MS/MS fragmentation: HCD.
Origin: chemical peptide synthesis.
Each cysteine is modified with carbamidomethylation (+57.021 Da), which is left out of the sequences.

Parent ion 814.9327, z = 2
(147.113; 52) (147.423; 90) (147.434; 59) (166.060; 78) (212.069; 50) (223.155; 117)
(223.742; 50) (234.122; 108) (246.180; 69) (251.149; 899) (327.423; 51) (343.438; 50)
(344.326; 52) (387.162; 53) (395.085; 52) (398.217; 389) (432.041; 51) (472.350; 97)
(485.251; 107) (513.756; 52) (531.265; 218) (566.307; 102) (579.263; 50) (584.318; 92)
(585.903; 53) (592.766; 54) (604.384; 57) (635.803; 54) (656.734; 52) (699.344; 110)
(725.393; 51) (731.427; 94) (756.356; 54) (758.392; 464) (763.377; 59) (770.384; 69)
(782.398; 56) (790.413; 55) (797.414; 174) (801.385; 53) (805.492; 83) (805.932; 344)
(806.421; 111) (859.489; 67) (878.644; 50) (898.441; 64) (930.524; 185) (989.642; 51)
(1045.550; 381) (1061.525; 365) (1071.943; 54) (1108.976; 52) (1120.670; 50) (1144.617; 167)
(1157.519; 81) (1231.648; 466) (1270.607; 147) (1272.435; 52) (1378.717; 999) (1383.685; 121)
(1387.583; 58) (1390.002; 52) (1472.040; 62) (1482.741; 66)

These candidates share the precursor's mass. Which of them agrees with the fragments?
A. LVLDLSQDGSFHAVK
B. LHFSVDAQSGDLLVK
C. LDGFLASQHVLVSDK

B
Matches (b and y ions) = 5 for A, 24 for B and 4 for C.

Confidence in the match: near certain
Peak labels: 147.113 y1; 223.155 a2; 246.180 y2; 251.149 b2; 398.217 b3; 472.350 y4; 485.251 b4; 566.307 b5-H2O; 579.263 b11^2+; 584.318 b5; 635.803 b12^2+; 699.344 b6; 731.427 y7; 758.392 y14^2+; 770.384 b7; 805.932 p-H2O^2+; 806.421 p-NH3^2+; 859.489 y8; 898.441 b8; 930.524 y9; 1045.550 y10; 1144.617 y11; 1157.519 b11; 1231.648 y12; 1270.607 b12; 1378.717 y13; 1383.685 b13; 1482.741 b14